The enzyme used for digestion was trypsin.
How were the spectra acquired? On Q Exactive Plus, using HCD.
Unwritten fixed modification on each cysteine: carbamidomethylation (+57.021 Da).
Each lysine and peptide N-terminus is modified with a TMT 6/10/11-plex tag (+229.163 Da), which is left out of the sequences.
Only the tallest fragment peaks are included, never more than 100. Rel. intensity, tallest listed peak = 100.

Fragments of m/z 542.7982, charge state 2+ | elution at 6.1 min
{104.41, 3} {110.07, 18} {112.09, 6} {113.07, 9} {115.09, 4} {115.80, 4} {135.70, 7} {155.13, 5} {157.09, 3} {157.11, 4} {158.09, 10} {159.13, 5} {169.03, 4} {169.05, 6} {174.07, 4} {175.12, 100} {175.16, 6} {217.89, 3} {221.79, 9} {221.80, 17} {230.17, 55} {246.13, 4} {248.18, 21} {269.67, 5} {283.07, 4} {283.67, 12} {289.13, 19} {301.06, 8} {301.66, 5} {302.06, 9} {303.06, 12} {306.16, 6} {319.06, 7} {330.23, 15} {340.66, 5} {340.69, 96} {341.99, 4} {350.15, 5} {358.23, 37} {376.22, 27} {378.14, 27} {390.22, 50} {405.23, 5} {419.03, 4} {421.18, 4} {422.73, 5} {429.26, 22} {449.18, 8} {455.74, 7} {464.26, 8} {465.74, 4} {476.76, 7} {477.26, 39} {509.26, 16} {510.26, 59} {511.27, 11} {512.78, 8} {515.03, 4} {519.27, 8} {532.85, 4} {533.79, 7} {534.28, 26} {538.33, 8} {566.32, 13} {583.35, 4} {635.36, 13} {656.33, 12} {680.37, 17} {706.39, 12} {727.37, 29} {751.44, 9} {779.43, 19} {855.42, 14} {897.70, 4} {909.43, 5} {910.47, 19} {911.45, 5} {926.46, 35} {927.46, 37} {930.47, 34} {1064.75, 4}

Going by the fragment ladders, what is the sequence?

Taking the precursor at m/z 542.7982 with its charge of 2+, we get a neutral mass of 1083.582 Da.

y fragments, read from the C-terminus, starting with one water and one proton (19.018):
y1 175.12: +156.10 = R
y2 306.16: +131.04 = M
y3 405.23: +99.07 = V
y4 519.27: +114.04 = N
y5 656.33: +137.06 = H
y6 727.37: +71.04 = A
End of the y ladder to MH+: 357.22 = Q with the terminal +229.16

b series, reading in from the N-terminus, initial value a proton (1.007):
b1 358.23: +357.22 = Q with the terminal +229.16
b2 429.26: +71.03 = A
b3 566.32: +137.06 = H
b4 680.37: +114.05 = N
b5 779.43: +99.06 = V
b6 910.47: +131.04 = M
Delta (MH+ - H2O - last b): 156.11 = R

For the matched peptide, QAHNVMR, the calculated mass is 1083.581 Da.

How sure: confident, 99%
Matched peaks: 110.07 H immonium | 112.09 R-NH3 immonium | 157.11 y1-H2O+ | 158.09 y1-NH3+ | 175.12 y1+ | 230.17 intact tag | 289.13 y2-NH3+ | 306.16 y2+ | 330.23 a1+ | 340.69 b4++ | 358.23 b1+ | 390.22 b5++ | 405.23 y3+ | 429.26 b2+ | 455.74 b6++ | 519.27 y4+ | 533.79 prec-H2O++ | 534.28 prec-NH3++ | 538.33 a3+ | 566.32 b3+ | 656.33 y5+ | 680.37 b4+ | 727.37 y6+ | 751.44 a5+ | 779.43 b5+ | 910.47 b6+